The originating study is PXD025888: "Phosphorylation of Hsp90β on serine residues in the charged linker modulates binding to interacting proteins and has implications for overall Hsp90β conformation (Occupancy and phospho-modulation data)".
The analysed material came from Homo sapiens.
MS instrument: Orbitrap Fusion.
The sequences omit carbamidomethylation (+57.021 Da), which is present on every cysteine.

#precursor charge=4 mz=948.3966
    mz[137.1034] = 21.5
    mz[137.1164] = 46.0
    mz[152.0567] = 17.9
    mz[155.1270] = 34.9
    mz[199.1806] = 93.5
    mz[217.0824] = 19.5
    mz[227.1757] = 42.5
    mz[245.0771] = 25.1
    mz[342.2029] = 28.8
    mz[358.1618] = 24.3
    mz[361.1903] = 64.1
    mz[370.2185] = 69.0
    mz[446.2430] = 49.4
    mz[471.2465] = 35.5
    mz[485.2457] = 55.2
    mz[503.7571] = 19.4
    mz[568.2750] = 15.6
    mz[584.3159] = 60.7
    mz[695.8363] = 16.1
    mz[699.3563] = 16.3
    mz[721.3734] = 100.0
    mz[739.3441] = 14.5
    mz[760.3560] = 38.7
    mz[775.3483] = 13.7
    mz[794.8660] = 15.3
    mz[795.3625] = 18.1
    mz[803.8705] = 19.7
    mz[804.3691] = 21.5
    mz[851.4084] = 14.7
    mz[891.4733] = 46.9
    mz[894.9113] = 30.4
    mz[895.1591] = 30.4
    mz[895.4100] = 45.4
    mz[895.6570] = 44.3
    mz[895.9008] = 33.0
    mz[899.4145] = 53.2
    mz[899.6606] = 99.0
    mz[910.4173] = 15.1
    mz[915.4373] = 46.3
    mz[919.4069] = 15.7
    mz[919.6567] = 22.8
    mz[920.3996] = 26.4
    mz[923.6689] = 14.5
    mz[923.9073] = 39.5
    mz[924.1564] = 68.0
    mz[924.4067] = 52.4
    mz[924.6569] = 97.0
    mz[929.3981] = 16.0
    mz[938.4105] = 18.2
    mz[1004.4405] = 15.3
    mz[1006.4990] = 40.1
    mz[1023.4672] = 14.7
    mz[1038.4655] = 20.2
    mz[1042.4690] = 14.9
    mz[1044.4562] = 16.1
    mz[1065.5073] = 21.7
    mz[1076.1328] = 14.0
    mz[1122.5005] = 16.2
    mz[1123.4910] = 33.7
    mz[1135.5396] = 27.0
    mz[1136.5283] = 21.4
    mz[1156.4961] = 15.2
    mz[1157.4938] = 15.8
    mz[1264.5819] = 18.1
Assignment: ILDELDK[+8.0142]DDSTHESLS[+79.9663]QESES[+79.9663]EEDGIHVDSQK[+8.0142]
Assignment confidence: doubtful, 25%
Close rivals: ILDELDK[+8.0142]DDSTHES[+79.9663]LSQESES[+79.9663]EEDGIHVDSQK[+8.0142] (doubtful, 25%); ILDELDK[+8.0142]DDSTHESLS[+79.9663]QES[+79.9663]ESEEDGIHVDSQK[+8.0142] (doubtful, 15%); ILDELDK[+8.0142]DDSTHES[+79.9663]LSQES[+79.9663]ESEEDGIHVDSQK[+8.0142] (doubtful, 15%)
Source protein: RNA polymerase II-associated protein 3 (RPAP3, Q9H6T3) | Protein positions: 101-132 | Neutral mass: 3789.557 Da
Ions assigned (first sequence):
    mz[137.1034] = 21.5 "?"
    mz[137.1164] = 46.0 "y1-H2O"
    mz[152.0567] = 17.9 "?"
    mz[155.1270] = 34.9 "y1"
    mz[199.1806] = 93.5 "a2"
    mz[217.0824] = 19.5 "internal ES"
    mz[227.1757] = 42.5 "b2"
    mz[245.0771] = 25.1 "internal DE"
    mz[342.2029] = 28.8 "b3"
    mz[358.1618] = 24.3 "internal LDE"
    mz[361.1903] = 64.1 "y6++"
    mz[370.2185] = 69.0 "y3"
    mz[446.2430] = 49.4 "y8++"
    mz[471.2465] = 35.5 "b4"
    mz[485.2457] = 55.2 "y4"
    mz[503.7571] = 19.4 "y9++"
    mz[568.2750] = 15.6 "y10++"
    mz[584.3159] = 60.7 "?"
    mz[695.8363] = 16.1 "b12++"
    mz[699.3563] = 16.3 "b6"
    mz[721.3734] = 100.0 "y6"
    mz[739.3441] = 14.5 "?"
    mz[760.3560] = 38.7 "b13++"
    mz[775.3483] = 13.7 "y14-H3PO4++"
    mz[794.8660] = 15.3 "b14-H2O++"
    mz[795.3625] = 18.1 "b14-NH3++"
    mz[803.8705] = 19.7 "b14++"
    mz[804.3691] = 21.5 "b14++ M+1"
    mz[851.4084] = 14.7 "b15-H2O++"
    mz[891.4733] = 46.9 "y8"
    mz[894.9113] = 30.4 "?"
    mz[895.1591] = 30.4 "?"
    mz[895.4100] = 45.4 "?"
    mz[895.6570] = 44.3 "?"
    mz[895.9008] = 33.0 "?"
    mz[899.4145] = 53.2 "?"
    mz[899.6606] = 99.0 "?"
    mz[910.4173] = 15.1 "?"
    mz[915.4373] = 46.3 "?"
    mz[919.4069] = 15.7 "?"
    mz[919.6567] = 22.8 "?"
    mz[920.3996] = 26.4 "?"
    mz[923.6689] = 14.5 "?"
    mz[923.9073] = 39.5 "p-H3PO4++++"
    mz[924.1564] = 68.0 "p-H3PO4++++ M+1"
    mz[924.4067] = 52.4 "p-H3PO4++++ M+2"
    mz[924.6569] = 97.0 "p-H3PO4++++ M+3"
    mz[929.3981] = 16.0 "?"
    mz[938.4105] = 18.2 "?"
    mz[1004.4405] = 15.3 "?"
    mz[1006.4990] = 40.1 "y9"
    mz[1023.4672] = 14.7 "b18-H3PO4++"
    mz[1038.4655] = 20.2 "?"
    mz[1042.4690] = 14.9 "?"
    mz[1044.4562] = 16.1 "?"
    mz[1065.5073] = 21.7 "?"
    mz[1076.1328] = 14.0 "?"
    mz[1122.5005] = 16.2 "?"
    mz[1123.4910] = 33.7 "?"
    mz[1135.5396] = 27.0 "y10"
    mz[1136.5283] = 21.4 "y10 M+1"
    mz[1156.4961] = 15.2 "?"
    mz[1157.4938] = 15.8 "?"
    mz[1264.5819] = 18.1 "y11"